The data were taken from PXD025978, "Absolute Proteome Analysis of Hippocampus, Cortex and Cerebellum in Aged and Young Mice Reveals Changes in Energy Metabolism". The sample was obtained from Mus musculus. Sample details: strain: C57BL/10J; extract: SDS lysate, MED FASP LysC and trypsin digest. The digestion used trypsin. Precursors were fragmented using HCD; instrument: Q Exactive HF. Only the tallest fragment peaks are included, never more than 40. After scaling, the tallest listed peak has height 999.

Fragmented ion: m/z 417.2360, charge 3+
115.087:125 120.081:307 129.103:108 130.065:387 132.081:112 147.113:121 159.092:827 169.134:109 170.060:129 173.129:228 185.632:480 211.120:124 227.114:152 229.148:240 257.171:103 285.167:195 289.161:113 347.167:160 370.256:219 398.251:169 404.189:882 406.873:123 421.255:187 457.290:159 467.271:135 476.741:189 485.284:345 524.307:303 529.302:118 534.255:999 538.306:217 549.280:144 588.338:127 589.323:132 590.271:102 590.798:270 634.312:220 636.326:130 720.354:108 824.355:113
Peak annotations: 147.11 (y1 +K) | 588.34 (y5) | 538.31 (y9++) | 549.28 (b5) | 129.10 (y1-H2O) | 529.30 (y9-H2O++) | 120.08 (immonium F)
Rank 1: SSRFALDVNIK (prob. 90%)
Modifications: none
Chemical formula: C55H92N16O17
Share of listed intensity explained: 12%
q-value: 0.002
From protein: Intermembrane lipid transfer protein VPS13A (Vps13a, Q5H8C4)
Organism: Mus musculus
Order not shown by the fragments: R3-A5, D7-I10